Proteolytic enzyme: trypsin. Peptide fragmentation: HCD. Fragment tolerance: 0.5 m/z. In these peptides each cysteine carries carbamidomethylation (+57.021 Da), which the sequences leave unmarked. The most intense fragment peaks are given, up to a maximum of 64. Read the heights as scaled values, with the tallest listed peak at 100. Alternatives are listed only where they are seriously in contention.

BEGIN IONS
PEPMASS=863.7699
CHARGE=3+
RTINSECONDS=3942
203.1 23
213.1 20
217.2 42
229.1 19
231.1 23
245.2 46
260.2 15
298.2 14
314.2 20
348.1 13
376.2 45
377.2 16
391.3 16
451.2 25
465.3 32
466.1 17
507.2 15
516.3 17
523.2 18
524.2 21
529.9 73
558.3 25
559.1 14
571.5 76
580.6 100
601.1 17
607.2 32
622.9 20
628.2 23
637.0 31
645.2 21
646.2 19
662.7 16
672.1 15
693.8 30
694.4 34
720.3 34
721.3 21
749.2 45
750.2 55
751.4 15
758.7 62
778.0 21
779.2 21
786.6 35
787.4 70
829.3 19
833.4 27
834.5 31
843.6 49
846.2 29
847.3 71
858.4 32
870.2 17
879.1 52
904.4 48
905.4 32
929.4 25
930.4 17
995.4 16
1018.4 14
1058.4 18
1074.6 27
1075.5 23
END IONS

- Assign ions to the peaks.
  b8(2+)	529.9
b12(2+)	758.7
b15(2+)	879.1
b14(2+)	843.6
y8	904.4
b13(2+)	786.6
y6	720.3
y8+i	905.4
y5	607.2
b7(2+)	465.3
b10(2+)	637.0
b14-H2O(2+)	834.5
b11(2+)	693.8
y10	1074.6
y7	833.4
b7	929.4
y10+i	1075.5
b2	231.1
a2	203.1
b5-NH3	628.2
b5	645.2
b8	1058.4
b7+i	930.4
y3	391.3
y2	260.2

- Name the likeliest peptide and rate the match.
  TEEERFHETLNEGLAILSEMIK
P(correct): 99%

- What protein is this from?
  Alanine--tRNA ligase (alaS, O34526), residues 356 to 377.

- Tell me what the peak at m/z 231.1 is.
  The ion at m/z 231.1 is b2, corresponding to the first 2 residues (TE), charge 1+.

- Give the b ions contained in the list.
  b2, b5, b7, b8, b10, b11, b12, b13, b14 and b15.

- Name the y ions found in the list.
  y2, y3, y5, y6, y7, y8 and y10.